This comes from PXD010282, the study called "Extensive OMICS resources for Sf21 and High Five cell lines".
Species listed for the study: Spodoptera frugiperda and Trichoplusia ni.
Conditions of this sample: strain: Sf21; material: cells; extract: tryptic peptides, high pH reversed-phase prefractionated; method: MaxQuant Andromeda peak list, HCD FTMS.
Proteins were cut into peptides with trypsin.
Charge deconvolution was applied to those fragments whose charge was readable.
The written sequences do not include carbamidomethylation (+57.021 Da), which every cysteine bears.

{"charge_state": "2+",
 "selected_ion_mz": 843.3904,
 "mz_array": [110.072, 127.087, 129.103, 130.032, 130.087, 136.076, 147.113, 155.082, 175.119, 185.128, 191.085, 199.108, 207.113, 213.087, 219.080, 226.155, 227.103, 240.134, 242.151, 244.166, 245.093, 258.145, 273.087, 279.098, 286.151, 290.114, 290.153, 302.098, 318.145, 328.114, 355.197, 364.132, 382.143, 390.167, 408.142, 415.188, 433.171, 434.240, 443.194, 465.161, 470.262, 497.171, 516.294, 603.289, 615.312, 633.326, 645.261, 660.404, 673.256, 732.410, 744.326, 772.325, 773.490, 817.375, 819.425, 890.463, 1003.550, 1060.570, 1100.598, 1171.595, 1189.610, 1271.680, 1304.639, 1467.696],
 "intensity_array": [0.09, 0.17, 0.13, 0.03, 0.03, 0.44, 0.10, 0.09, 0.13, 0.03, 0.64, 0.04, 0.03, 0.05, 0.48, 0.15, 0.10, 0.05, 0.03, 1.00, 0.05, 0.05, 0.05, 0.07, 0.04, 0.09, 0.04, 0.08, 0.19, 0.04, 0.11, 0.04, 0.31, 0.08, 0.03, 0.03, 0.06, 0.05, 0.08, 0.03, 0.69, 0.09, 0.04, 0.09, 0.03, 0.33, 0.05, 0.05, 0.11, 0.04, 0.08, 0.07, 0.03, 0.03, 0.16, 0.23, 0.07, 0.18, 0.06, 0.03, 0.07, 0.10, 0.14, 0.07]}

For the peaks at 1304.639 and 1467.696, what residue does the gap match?
Here the gap is 163.057, a match for tyrosine (Y) with its residue mass of 163.063.

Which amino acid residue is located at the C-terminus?
Lysine, symbol K.

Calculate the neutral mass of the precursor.
1684.766 Da, i.e. (m/z − 1.00728) × 2.

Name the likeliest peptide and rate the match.
M[+15.9949]AYDEGLASVYPEPK - 0.99

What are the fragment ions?
147.113 y_1+; 244.166 y_2+; 470.262 y_4+; 633.326 y_5+; 819.425 y_7+; 890.463 y_8+; 1003.550 y_9+; 1060.570 y_10+; 1189.610 y_11+; 1304.639 y_12+; 1467.696 y_13+; 219.080 b_2+; 382.143 b_3+; 497.171 b_4+; 129.103 y_1-H2O+; 130.087 y_1-NH3+; 226.155 y_2-H2O+; 355.197 y_3-H2O+; 615.312 y_5-H2O+; 1171.595 y_11-H2O+; 155.082 b_2-CH4SO+; 318.145 b_3-CH4SO+; 364.132 b_3-H2O+; 433.171 b_4-CH4SO+; 191.085 a_2+; 185.128 LA internal; 199.108 PE-CO internal; 227.103 PE internal; 240.134 ASV-H2O internal; 242.151 GLA internal; 258.145 ASV internal; 279.098 YD internal; 302.098 DEG internal; 390.167 YPE internal; 408.142 YDE internal; 465.161 YDEG internal; 136.076 imm. Y

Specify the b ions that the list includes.
b2, b3 and b4.